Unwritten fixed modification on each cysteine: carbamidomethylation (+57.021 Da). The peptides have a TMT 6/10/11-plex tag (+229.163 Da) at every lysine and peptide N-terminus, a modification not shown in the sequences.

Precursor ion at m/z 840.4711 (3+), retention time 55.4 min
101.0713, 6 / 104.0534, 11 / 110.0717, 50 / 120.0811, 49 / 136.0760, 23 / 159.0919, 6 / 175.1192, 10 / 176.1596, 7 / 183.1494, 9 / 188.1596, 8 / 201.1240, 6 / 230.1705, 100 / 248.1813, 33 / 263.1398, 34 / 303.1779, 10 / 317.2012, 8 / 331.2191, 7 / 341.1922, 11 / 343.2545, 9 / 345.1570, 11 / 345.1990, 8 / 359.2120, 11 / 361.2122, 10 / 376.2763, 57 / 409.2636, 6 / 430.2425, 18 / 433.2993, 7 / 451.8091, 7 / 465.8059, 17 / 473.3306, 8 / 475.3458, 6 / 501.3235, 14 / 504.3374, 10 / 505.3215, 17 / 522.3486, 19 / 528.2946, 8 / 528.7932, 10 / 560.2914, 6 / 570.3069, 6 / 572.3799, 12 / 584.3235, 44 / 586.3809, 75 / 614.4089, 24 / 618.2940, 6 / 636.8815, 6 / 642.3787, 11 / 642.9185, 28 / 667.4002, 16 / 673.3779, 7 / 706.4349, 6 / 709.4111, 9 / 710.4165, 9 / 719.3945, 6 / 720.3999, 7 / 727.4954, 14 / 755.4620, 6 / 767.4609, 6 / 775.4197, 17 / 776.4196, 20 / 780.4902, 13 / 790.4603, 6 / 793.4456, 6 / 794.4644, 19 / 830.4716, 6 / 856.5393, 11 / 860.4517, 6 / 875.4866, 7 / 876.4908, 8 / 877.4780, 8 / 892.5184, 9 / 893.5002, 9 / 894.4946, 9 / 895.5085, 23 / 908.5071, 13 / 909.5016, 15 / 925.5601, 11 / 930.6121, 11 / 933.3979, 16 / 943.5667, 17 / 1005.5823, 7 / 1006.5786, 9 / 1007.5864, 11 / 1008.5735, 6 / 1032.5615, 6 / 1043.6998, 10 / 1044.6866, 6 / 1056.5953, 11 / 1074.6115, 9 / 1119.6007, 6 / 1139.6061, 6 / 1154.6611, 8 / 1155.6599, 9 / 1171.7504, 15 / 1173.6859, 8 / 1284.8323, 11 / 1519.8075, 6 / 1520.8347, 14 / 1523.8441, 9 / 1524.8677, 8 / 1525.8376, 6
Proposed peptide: SLAILESMVLNSHDLYQK (confidence 99%)
Modifications: only the fixed ones
Chemical formula: C107[13C]8H189N25[15N]2O33S
Mass error: +1.7 ppm
Precursor neutral mass: 2518.391 Da
Assigned peaks: 230.1705 -> cleaved tag; 376.2763 -> y1; 110.0717 -> immonium H; 614.4089 -> b4; 895.5085 -> y5; 136.0760 -> immonium Y; 943.5667 -> b7; 667.4002 -> y3; 727.4954 -> b5; 501.3235 -> b3; 780.4902 -> y4; 856.5393 -> b6; 1056.5953 -> b8-H2O; 104.0534 -> immonium M; 925.5601 -> b7-H2O; 504.3374 -> y2; 1074.6115 -> b8; 1155.6599 -> b9-H2O; 317.2012 -> b1; 1173.6859 -> b9; 473.3306 -> a3; 101.0713 -> immonium Q; 1032.5615 -> y6; 1119.6007 -> y7

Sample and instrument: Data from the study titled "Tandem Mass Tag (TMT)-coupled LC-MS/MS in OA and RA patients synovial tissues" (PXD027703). The analysed material came from Homo sapiens. Experimental condition: run type: fraction series; material: synovial tissue; mixed groups: rheumatoid arthritis pools and osteoarthritis pools; extract: high pH reversed-phase peptide fraction. Proteolysis was carried out with trypsin. Spectra from Q Exactive, fragmentation method HCD.